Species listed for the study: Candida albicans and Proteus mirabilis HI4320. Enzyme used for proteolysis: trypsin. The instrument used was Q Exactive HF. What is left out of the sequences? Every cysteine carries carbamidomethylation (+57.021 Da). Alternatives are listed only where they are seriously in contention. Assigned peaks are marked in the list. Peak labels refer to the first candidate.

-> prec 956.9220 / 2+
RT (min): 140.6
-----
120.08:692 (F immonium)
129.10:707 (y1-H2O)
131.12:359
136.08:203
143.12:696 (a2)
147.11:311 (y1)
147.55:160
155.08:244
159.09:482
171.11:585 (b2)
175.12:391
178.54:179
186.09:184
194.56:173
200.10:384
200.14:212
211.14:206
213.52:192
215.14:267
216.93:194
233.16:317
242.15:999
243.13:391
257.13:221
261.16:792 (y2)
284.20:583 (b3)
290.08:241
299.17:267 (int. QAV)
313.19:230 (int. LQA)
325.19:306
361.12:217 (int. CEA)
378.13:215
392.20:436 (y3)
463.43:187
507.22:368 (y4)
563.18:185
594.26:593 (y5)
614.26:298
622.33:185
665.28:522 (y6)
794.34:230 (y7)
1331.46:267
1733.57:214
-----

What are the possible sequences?
1. GLLQAVDDFCEASDMNK [0.99]

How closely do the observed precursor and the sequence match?
Taking 956.9244 as the calculated m/z, the error equals -2.5 ppm.